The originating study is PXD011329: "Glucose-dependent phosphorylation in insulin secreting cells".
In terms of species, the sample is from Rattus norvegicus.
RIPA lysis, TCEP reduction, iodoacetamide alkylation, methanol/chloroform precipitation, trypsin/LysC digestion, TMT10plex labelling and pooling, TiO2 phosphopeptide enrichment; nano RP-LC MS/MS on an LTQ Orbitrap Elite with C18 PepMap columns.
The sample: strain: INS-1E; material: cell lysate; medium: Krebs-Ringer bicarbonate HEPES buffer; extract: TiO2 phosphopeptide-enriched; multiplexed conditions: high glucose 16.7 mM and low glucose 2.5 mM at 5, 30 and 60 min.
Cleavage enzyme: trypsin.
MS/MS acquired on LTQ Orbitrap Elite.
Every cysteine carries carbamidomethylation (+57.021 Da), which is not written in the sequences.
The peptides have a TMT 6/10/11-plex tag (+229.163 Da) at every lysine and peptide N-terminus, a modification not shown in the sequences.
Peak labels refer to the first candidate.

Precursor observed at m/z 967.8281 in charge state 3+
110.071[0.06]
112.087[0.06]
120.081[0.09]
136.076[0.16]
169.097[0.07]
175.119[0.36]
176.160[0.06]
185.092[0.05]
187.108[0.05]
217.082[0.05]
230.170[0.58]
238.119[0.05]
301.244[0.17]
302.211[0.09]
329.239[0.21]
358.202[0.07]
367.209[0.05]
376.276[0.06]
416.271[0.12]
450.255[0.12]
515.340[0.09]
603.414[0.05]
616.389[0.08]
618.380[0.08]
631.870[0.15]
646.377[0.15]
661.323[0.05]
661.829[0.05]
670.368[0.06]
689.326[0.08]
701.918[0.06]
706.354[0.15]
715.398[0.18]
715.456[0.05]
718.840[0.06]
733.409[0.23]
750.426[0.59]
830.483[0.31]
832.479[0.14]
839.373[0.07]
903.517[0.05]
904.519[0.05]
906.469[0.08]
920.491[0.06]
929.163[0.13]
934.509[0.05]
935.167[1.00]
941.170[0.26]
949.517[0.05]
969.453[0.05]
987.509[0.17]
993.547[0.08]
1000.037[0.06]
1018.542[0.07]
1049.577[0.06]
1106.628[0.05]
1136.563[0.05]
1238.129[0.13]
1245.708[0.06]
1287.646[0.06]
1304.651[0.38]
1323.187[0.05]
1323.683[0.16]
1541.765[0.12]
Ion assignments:
- 175.119: y1 +R
- 706.354: y6
- 906.469: y8 +TV
- 1136.563: y10 +TE
- 1304.651: y12 +PA
- 329.239: b1 +V
- 416.271: b2 +S
- 515.340: b3 +V
- 616.389: b4 +T
- 715.456: b5 +V
- 830.483: b6 +D
- 993.547: b7 +Y
- 1106.628: b8 +I
- 631.870: b9^2 +R
- 689.326: y6-NH3
- 1541.765: y15-H3PO4
- 987.509: y18-H3PO4^2
- 1238.129: y23-H3PO4^2
- 1245.708: b9-NH3
- 750.426: b12-H3PO4^2
- 949.517: b16-H3PO4^2
- 1000.037: b17-H3PO4^2
- 1049.577: b18-H3PO4^2
- 301.244: a1
- 935.167: precursor-H3PO4^3
- 169.097: int PA
- 187.108: int SV
- 217.082: int SE
- 112.087: immonium R-NH3
- 120.081: immonium F
- 136.076: immonium Y
- 230.170: whole tag
Top hit: VSVTVDYIRPAS[+79.9663]PATETVPAFSER
Posterior probability: 0.99
Other candidates: none found
Theoretical neutral mass: 2900.4524 Da; Precursor error: +3.5 ppm; Share of listed intensity explained: 67%; Cleavages seen: 14 of 23; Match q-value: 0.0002; Precursor neutral mass: 2900.462 Da